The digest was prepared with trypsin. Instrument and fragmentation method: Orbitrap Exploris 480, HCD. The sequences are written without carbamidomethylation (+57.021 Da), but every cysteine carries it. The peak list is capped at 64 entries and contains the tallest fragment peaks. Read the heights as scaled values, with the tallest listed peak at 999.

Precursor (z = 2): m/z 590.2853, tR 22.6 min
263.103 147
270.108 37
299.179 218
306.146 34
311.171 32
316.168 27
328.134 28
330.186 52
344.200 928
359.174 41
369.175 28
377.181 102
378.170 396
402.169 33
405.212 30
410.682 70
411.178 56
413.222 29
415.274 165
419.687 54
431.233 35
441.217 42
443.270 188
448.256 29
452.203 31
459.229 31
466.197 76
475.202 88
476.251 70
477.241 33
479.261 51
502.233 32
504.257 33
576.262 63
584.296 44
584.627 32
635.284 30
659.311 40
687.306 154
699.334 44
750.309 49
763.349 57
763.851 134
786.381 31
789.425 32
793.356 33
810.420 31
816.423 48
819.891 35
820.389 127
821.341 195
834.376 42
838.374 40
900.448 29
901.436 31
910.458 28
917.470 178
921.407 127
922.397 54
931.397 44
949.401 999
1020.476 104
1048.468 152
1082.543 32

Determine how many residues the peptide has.
It has 10 residues.

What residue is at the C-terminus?
Leucine or isoleucine (L/I).

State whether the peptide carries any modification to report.
No, there is none to report.

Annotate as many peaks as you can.
- b2, 263.103
- b7-H2O(2+), 402.169
- b7(2+), 411.178
- b8-H2O(2+), 466.197
- b8(2+), 475.202
- b5, 635.284
- b6, 750.309
- y7, 816.423
- b7, 821.341
- y8-NH3, 900.448
- y8, 917.470
- a8, 921.407
- b8-H2O, 931.397
- b8, 949.401
- a9, 1020.476
- b9, 1048.468

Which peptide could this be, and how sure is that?
DFTDRDAQVL
ID confidence: 99%
Competing matches: nothing close

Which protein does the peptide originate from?
Alkyl hydroperoxide reductase C (ahpC, Q1DC07), residues 64 to 73.

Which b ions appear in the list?
b2, b5, b6, b7, b8 and b9.

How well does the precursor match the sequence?
Against the calculated m/z of 590.2857, the error is -0.6 ppm.